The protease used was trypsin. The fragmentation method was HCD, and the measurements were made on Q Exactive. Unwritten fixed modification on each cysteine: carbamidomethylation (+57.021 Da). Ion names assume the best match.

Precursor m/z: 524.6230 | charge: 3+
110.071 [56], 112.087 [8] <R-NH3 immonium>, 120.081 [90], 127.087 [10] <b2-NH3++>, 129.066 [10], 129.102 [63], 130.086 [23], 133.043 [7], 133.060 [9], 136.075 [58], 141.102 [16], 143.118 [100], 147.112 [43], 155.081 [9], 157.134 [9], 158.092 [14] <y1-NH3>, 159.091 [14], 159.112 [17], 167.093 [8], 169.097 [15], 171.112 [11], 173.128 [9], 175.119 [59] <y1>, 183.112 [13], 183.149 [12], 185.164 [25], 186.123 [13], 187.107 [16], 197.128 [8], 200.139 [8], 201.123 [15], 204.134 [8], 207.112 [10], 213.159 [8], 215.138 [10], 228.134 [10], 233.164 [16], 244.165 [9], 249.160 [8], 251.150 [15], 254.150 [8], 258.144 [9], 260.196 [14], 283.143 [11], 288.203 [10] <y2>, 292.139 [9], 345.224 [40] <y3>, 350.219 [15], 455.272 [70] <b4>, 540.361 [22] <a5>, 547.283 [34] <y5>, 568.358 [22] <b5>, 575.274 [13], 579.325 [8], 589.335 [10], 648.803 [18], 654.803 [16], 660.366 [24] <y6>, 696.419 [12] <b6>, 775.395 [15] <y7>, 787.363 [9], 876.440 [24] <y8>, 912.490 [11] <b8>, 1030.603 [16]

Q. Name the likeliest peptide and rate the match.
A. RIANLQTDLSDGLR
Estimated confidence: very high
Alternative assignments: none in contention

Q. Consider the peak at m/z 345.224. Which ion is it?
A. For m/z 345.224, the assignment is y3: the last 3 residues (GLR), charge 1+.